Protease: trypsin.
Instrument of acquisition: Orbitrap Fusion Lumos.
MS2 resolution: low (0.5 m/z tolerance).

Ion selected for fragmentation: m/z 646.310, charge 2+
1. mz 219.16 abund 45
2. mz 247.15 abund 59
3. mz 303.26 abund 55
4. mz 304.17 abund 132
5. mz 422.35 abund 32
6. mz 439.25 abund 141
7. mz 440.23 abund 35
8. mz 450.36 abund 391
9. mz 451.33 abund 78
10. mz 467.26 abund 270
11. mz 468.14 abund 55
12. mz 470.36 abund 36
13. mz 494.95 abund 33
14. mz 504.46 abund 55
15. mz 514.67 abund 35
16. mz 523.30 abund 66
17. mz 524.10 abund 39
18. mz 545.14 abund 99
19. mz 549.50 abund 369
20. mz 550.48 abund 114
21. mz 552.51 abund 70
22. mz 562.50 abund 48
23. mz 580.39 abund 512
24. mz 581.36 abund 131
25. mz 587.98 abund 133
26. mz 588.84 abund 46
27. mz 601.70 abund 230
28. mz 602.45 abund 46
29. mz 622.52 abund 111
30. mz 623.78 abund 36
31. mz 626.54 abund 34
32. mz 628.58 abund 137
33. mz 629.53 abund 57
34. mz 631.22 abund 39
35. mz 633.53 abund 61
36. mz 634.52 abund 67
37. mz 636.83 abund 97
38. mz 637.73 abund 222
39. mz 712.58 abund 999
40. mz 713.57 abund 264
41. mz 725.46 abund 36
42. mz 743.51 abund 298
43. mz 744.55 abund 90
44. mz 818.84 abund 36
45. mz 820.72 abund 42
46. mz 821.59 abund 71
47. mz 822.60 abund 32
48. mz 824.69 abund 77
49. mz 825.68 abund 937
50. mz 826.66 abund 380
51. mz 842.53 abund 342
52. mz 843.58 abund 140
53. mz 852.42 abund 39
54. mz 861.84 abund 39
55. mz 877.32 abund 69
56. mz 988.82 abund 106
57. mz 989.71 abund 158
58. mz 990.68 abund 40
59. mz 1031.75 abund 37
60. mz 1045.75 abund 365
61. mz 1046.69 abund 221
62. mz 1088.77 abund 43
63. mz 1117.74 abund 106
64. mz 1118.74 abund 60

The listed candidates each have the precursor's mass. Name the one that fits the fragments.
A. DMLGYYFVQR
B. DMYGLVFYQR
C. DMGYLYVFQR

C, which is DMGYLYVFQR.

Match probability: 99%
Ion assignments: 303.26 -> y2 +QR, 450.36 -> y3 +F, 549.50 -> y4 +V, 712.58 -> y5 +Y, 825.68 -> y6 +L, 988.82 -> y7 +Y, 494.95 -> y7^2, 1045.75 -> y8 +G, 247.15 -> b2 +DM, 304.17 -> b3 +G, 467.26 -> b4 +Y, 580.39 -> b5 +L, 743.51 -> b6 +Y, 842.53 -> b7 +V, 989.71 -> b8 +F, 1117.74 -> b9 +Q, 562.50 -> b5-H2O, 725.46 -> b6-H2O, 824.69 -> b7-H2O, 552.51 -> a5, 637.73 -> parent-H2O^2, 451.33 -> y3 iso1, 468.14 -> b4 iso1, 550.48 -> y4 iso1, 581.36 -> b5 iso1, 713.57 -> y5 iso1, 744.55 -> b6 iso1, 826.66 -> y6 iso1, 843.58 -> b7 iso1, 990.68 -> b8 iso1, 1046.69 -> y8 iso1, 1118.74 -> b9 iso1